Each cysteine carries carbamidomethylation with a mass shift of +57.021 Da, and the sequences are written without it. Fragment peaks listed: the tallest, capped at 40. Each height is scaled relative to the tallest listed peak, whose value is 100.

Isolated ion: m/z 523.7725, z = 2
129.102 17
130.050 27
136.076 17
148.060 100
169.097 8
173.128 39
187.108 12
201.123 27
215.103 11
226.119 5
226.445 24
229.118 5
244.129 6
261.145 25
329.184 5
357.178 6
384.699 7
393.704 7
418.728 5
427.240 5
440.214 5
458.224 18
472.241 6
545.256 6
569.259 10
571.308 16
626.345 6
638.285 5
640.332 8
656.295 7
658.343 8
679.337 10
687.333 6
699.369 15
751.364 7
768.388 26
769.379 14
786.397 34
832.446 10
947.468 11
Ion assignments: {"y1-H2O": 130.050, "y1": 148.060, "int SL-CO": 173.128, "a2": 187.108, "int SL": 201.123, "b2": 215.103, "int DL": 229.118, "int DK": 244.129, "y2": 261.145, "int LQS": 329.184, "int DLQ": 357.178, "b7-H2O^2": 384.699, "b7^2": 393.704, "b4-H2O": 440.214, "b4": 458.224, "int DKDL": 472.241, "b5": 571.308, "b6": 699.369, "b7-H2O": 768.388, "b7-NH3": 769.379, "b7": 786.397, "y7": 832.446, "y8": 947.468}
Best match: VDKDLQSLE - 99%
Modified residues: none
Elemental formula: C44H75N11O18
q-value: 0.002
Taxon: Homo sapiens
Specificity: one end was not made by the enzyme

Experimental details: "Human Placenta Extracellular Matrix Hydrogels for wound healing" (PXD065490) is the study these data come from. Source species: Homo sapiens. Conditions of this sample: material: decellularized placental extracellular matrix. The proteins were cleaved with trypsin. Data acquired on Orbitrap Exploris 480.